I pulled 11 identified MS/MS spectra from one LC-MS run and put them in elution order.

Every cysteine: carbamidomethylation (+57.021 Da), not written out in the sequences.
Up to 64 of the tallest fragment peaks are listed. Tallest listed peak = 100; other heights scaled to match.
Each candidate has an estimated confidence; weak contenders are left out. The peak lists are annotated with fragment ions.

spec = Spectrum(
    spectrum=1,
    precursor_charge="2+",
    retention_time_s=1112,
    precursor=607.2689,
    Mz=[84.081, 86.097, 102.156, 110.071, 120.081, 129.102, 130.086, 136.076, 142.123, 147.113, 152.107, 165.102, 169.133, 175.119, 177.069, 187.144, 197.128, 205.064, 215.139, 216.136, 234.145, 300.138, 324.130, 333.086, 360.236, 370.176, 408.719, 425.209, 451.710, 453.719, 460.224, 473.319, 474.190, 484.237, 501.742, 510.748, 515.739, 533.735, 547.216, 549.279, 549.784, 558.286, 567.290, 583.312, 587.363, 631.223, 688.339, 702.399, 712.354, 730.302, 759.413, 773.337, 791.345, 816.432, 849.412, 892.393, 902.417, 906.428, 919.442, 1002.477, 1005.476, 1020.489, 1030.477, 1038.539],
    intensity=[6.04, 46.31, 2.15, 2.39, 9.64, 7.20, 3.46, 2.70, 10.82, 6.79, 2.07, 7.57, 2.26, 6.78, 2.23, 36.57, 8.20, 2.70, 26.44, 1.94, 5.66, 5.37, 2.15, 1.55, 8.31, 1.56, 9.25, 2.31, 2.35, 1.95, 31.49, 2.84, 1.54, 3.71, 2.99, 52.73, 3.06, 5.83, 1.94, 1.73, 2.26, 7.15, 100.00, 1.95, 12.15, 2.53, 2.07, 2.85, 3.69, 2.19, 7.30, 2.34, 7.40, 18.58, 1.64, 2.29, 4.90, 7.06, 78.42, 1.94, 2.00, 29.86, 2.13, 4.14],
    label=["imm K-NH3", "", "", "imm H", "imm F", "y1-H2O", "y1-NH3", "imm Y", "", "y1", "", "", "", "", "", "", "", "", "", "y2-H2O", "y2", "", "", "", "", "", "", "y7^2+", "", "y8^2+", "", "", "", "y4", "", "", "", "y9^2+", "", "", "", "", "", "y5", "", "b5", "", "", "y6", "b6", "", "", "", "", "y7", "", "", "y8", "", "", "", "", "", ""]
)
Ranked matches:
  FCGHEVSYSK [0.90]
PTMs: only the fixed ones
Molecular formula: C53H76N14O17S
Precursor mass error: -0.1 ppm
Stretches of unproven order: S7-Y8

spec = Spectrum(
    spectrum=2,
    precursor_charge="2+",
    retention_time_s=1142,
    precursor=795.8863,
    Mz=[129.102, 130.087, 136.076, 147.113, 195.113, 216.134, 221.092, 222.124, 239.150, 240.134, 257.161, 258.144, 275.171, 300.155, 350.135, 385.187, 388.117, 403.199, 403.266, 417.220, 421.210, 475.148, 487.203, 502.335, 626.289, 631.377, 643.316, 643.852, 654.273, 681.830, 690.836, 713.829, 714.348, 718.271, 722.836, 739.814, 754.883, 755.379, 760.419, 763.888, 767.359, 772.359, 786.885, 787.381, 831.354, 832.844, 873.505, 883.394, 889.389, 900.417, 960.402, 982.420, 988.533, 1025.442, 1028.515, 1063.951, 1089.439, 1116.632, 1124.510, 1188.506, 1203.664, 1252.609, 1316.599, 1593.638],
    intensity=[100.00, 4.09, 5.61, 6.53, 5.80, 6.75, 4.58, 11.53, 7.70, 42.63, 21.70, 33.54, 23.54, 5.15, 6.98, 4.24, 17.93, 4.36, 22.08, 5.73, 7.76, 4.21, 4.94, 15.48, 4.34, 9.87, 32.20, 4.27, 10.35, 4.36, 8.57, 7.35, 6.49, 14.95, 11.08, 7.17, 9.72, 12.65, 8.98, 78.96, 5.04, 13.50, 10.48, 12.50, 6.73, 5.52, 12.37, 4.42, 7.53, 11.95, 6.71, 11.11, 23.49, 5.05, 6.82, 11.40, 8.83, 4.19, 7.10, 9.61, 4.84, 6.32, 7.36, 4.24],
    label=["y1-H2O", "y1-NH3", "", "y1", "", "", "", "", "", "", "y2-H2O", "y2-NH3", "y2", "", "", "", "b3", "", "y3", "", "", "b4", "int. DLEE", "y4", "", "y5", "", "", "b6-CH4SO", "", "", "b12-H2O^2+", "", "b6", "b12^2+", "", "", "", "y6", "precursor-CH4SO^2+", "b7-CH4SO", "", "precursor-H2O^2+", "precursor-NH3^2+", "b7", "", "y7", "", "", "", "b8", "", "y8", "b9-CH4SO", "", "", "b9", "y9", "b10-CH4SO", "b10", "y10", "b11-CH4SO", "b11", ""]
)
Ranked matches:
  (pyro)-QEM(ox)SKDLEEVKQK [0.99]
PTMs: cyclisation to pyroglutamate on the N-terminus and oxidation on M3
Molecular formula: C66H111N17O26S
Precursor mass error: -1.7 ppm
Stretches of unproven order: Q1-M3

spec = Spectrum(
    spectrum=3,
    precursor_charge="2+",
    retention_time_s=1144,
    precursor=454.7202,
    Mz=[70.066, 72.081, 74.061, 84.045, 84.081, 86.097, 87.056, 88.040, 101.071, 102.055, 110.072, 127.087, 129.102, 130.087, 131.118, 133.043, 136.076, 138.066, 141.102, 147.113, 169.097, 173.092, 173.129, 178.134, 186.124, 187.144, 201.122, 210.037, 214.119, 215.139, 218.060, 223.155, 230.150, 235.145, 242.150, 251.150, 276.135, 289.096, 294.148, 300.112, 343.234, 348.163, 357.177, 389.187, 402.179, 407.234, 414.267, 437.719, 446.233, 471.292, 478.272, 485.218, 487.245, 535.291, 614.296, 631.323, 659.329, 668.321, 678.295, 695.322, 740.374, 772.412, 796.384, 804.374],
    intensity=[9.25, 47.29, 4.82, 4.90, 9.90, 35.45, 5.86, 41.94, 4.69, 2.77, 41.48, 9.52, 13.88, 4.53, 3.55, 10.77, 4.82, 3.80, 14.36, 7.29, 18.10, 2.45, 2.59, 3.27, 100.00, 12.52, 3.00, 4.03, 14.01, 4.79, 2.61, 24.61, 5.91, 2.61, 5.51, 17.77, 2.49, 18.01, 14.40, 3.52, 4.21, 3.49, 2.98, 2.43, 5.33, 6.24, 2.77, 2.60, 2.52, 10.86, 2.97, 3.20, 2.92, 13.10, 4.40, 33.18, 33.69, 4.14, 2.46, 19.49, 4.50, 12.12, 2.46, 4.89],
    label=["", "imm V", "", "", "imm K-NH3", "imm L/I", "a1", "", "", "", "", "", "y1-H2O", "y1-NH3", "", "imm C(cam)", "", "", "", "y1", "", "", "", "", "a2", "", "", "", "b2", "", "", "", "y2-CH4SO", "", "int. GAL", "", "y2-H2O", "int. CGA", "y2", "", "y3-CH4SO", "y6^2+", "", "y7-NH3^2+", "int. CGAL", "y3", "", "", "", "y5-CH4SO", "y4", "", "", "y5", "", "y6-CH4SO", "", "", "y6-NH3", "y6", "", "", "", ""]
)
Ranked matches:
  NVCGALM(ox)K [0.99]
PTMs: oxidation on M7
Molecular formula: C36H65N11O12S2
Precursor mass error: +0.3 ppm
Stretches of unproven order: N1-V2

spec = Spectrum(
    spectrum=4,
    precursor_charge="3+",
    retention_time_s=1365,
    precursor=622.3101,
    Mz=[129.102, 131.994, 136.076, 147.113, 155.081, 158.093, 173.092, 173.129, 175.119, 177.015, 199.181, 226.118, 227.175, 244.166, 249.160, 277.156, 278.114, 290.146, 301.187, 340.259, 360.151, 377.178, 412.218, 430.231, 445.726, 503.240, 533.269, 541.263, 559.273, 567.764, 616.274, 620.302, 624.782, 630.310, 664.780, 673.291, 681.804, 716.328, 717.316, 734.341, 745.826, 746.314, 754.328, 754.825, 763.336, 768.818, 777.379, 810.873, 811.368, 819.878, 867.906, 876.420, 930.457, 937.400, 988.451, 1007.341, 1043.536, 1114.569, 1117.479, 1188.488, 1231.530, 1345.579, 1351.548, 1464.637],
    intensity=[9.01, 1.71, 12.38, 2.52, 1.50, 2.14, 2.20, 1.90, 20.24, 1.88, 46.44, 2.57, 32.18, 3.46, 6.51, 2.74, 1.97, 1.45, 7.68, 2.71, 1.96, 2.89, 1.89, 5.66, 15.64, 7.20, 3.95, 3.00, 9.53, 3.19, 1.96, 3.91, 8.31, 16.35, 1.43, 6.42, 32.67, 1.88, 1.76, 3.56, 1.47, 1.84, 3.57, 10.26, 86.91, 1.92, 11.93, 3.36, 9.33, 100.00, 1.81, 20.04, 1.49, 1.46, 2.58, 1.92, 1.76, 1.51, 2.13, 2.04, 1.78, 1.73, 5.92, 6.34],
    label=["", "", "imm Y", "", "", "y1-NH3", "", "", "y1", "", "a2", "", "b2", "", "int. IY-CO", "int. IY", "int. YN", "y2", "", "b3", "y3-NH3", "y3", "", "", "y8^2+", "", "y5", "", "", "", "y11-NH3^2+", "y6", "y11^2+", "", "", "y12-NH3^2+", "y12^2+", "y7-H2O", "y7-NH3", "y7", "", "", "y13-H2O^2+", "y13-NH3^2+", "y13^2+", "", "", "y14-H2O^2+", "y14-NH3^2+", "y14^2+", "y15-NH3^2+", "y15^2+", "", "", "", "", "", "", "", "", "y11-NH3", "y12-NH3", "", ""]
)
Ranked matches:
  LLIYNDENRNSGVSDR [0.99]
PTMs: none
Molecular formula: C77H125N25O29
Precursor mass error: +0.5 ppm
Stretches of unproven order: D6-N8, G12-V13

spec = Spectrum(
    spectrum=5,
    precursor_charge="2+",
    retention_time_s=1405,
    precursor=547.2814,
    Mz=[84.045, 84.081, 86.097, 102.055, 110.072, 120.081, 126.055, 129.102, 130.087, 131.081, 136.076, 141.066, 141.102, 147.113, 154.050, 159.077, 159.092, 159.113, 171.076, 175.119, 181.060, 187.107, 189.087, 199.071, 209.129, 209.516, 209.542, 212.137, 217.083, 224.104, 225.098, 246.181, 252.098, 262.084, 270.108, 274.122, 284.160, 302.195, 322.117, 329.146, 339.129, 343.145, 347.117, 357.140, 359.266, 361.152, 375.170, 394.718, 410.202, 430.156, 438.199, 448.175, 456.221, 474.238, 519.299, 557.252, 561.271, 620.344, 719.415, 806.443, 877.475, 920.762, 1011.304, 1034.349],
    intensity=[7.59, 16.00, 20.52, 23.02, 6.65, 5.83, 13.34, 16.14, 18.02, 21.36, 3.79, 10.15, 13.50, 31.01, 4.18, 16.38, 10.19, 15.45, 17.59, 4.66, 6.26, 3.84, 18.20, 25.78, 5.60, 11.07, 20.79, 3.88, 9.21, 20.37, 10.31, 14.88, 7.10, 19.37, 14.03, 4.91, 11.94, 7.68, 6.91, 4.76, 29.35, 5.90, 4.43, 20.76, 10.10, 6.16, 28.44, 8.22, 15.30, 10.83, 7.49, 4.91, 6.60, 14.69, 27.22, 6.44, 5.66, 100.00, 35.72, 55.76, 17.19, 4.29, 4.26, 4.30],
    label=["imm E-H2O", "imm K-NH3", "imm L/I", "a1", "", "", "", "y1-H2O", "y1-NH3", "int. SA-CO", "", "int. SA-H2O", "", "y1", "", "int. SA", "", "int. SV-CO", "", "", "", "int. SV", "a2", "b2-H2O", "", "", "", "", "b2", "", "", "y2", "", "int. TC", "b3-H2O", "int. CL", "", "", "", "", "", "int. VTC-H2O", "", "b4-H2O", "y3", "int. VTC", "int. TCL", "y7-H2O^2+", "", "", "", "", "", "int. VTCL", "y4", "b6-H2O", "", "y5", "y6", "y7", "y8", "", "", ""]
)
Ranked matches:
  ESASVTCLVK [0.99]
PTMs: only the fixed ones
Molecular formula: C45H80N12O17S
Precursor mass error: -0.2 ppm
Stretches of unproven order: E1-S2

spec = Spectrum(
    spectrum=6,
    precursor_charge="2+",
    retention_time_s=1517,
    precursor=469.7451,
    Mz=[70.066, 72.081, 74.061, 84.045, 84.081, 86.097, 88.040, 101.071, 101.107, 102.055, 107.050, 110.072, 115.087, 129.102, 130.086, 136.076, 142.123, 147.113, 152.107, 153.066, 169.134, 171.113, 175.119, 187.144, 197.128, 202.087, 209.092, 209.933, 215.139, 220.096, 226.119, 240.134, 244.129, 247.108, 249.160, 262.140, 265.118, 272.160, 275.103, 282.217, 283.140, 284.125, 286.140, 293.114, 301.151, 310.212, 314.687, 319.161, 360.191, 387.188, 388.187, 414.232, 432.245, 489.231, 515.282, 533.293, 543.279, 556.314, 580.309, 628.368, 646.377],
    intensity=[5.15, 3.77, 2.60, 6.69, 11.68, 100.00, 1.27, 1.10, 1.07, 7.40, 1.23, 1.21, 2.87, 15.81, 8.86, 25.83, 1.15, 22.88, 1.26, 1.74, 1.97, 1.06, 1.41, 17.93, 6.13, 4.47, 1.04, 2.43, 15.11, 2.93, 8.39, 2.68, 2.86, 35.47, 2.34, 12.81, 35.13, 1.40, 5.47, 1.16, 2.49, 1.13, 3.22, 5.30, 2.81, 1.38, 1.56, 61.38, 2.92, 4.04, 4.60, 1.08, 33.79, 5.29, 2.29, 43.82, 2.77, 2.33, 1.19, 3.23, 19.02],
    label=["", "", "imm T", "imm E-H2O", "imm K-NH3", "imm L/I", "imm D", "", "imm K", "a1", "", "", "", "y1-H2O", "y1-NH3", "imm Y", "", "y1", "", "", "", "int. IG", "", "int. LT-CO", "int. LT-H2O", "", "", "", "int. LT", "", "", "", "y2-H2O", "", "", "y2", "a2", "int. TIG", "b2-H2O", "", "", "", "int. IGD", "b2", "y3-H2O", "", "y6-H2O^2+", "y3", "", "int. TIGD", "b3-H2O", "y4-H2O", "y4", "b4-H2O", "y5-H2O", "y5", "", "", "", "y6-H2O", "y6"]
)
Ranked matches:
  EYLTIGDK [0.99]
PTMs: none
Molecular formula: C42H67N9O15
Precursor mass error: -0.0 ppm
Stretches of unproven order: E1-Y2

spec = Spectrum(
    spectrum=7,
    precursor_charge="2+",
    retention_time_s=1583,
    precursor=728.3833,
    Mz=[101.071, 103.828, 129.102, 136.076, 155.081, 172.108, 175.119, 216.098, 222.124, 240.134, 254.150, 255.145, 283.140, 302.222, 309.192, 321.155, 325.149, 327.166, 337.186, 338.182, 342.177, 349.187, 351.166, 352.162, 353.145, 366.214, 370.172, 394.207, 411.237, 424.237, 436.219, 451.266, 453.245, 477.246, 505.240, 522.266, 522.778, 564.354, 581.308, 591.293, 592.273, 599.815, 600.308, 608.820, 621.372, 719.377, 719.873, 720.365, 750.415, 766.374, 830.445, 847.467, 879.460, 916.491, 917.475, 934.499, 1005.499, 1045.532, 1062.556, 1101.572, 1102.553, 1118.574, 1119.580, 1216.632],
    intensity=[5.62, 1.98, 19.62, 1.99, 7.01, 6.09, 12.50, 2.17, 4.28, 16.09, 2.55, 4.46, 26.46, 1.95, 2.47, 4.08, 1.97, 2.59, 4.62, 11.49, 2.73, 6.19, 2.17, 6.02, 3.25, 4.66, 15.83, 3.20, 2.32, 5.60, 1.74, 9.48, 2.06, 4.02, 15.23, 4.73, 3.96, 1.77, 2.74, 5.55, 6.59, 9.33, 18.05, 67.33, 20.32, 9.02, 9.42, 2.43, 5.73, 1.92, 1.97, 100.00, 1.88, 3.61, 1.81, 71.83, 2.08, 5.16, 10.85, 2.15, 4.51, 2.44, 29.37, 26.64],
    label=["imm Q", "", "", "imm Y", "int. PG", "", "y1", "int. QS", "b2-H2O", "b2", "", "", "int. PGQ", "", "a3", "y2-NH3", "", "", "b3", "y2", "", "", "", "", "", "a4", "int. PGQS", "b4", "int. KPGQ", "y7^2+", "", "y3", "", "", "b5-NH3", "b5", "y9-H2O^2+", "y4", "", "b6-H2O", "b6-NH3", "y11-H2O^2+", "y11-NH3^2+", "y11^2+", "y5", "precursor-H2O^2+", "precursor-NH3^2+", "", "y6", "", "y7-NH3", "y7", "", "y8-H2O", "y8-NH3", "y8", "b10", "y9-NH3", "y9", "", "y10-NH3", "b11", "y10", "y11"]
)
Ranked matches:
  (pyro)-QKPGQSPEGLIYR [0.99]
PTMs: cyclisation to pyroglutamate on the N-terminus
Molecular formula: C65H102N18O20
Precursor mass error: +0.2 ppm
Stretches of unproven order: Q1-K2

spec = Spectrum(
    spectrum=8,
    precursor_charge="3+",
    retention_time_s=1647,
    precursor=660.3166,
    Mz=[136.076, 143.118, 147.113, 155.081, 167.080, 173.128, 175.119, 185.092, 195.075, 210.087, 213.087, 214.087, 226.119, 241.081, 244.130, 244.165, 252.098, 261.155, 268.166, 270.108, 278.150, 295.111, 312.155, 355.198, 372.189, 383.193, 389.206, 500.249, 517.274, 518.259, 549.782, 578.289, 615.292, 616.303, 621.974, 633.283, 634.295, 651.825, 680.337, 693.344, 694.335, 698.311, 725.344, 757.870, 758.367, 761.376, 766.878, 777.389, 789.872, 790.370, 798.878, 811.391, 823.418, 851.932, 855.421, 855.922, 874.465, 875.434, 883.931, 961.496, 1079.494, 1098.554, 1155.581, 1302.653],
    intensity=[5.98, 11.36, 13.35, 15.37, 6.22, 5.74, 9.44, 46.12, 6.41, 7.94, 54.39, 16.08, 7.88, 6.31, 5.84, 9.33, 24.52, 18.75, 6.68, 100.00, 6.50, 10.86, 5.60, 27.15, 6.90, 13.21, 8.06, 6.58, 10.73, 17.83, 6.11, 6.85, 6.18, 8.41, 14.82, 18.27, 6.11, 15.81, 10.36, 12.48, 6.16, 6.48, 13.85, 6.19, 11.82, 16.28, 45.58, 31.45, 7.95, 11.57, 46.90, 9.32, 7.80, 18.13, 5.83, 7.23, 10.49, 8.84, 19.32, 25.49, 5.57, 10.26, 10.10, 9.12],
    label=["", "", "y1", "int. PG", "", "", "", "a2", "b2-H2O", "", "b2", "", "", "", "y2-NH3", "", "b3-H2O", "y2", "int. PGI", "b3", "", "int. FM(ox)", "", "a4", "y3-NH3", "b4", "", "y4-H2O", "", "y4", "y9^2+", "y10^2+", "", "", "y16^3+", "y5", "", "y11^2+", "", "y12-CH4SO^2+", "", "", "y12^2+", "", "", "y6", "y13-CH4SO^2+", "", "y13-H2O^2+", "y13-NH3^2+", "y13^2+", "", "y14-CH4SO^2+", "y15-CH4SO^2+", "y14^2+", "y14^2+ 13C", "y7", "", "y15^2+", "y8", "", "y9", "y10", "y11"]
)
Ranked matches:
  DPGIFM(ox)FGHSLKDEQNK [0.99]
PTMs: oxidation on M6
Molecular formula: C87H131N23O28S
Precursor mass error: +1.3 ppm
Stretches of unproven order: E14-Q15

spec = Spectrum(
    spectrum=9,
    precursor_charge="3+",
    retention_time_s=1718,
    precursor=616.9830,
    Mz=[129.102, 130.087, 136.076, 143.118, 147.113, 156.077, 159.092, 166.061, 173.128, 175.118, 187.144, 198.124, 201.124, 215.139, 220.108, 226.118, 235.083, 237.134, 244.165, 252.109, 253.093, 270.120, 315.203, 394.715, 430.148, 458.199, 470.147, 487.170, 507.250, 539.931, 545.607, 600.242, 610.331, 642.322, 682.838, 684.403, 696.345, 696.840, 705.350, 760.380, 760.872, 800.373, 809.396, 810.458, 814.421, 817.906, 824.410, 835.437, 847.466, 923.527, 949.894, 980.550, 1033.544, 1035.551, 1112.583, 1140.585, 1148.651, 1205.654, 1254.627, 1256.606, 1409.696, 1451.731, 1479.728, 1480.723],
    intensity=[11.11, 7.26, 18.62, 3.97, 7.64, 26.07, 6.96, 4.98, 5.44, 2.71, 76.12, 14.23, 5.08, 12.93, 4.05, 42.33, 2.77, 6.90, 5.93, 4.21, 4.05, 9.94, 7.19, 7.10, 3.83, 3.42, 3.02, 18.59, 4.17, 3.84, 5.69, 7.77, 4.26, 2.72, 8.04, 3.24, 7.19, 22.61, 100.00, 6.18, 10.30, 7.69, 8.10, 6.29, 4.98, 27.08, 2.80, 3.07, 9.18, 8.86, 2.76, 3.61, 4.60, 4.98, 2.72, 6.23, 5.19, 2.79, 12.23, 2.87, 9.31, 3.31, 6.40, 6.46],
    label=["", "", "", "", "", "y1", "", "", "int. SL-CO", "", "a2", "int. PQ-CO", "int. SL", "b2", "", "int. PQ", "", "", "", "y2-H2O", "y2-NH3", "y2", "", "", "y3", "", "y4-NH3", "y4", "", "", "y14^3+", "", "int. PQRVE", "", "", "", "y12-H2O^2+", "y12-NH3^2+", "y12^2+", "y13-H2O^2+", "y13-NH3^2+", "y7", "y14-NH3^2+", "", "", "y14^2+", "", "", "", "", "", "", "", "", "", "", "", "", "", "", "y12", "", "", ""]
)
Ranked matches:
  TLPQPQRVESLLGCNH [0.90]
PTMs: only the fixed ones
Molecular formula: C78H129N25O25S
Precursor mass error: -2.2 ppm
Stretches of unproven order: T1-L2, P3-Q4, P5-E9, S10-L12

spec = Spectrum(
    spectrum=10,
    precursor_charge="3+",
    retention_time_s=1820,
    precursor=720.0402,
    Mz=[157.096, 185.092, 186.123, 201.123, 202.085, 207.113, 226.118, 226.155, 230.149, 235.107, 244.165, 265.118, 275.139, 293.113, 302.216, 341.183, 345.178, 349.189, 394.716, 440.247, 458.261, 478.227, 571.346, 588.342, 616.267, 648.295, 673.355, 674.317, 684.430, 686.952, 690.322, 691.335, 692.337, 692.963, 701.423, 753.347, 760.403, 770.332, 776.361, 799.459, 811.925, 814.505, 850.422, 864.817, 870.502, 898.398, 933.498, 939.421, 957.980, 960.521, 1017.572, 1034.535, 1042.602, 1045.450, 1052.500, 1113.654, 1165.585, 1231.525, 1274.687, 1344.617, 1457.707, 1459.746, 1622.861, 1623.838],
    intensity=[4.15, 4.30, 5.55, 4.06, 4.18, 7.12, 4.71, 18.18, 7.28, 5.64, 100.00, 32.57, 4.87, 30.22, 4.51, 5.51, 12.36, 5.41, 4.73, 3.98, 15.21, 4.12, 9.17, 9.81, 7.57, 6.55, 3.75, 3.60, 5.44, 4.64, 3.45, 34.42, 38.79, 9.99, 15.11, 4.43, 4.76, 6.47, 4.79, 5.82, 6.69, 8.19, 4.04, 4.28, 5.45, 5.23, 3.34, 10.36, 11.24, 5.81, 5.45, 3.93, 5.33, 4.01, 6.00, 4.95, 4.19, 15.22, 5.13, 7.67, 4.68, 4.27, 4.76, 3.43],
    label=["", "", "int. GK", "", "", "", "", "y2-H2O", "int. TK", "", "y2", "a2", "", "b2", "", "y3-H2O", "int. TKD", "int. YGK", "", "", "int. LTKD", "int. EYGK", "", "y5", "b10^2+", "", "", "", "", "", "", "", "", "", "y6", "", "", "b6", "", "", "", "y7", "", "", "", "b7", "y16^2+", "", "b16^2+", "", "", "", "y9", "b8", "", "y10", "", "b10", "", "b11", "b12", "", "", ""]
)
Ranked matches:
  YEYGKEQFADLLLTKDPK [0.99]
PTMs: none
Molecular formula: C100H152N22O31
Precursor mass error: -0.3 ppm
Stretches of unproven order: Y1-E2, Y3-E6, T14-D16, P17-K18

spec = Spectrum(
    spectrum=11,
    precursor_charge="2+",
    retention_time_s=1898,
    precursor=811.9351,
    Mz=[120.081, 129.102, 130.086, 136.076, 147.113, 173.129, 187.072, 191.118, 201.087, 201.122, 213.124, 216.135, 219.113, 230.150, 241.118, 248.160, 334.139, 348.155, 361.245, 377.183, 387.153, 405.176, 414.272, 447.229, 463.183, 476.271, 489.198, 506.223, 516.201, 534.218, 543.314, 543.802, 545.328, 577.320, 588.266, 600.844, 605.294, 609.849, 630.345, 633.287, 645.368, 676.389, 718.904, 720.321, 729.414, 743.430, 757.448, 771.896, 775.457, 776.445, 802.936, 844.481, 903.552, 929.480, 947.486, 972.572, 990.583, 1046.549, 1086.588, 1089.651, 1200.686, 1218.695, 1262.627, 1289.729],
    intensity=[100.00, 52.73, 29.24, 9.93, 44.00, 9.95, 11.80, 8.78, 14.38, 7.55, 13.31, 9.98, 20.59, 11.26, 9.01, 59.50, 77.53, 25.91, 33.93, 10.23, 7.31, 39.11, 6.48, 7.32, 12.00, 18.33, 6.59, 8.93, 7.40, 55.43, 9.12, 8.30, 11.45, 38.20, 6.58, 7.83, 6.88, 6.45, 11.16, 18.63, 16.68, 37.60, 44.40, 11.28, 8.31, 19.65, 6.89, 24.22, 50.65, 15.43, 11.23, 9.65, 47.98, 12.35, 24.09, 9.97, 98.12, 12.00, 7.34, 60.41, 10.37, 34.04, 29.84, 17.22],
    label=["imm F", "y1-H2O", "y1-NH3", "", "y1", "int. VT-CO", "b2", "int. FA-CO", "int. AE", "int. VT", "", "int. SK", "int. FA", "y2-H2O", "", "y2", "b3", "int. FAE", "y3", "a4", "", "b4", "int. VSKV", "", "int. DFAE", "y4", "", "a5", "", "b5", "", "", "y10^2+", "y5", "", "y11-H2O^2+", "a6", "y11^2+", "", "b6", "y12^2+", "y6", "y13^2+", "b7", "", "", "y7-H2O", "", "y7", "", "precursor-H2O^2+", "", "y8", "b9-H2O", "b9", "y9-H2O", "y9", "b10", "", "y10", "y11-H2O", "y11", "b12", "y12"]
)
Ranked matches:
  ADFAEVSKVVTDLTK [0.99]
PTMs: none
Molecular formula: C72H119N17O25
Precursor mass error: -0.4 ppm
Stretches of unproven order: A1-D2

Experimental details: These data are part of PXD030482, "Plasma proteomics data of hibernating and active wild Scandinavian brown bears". The sample derives from Ursus arctos arctos. Recorded for this sample: material: blood plasma (EDTA); extract: 50K MWCO filter permeate. Digestion of the proteins employed trypsin. The instrument was Q Exactive HF, and the fragmentation method was HCD.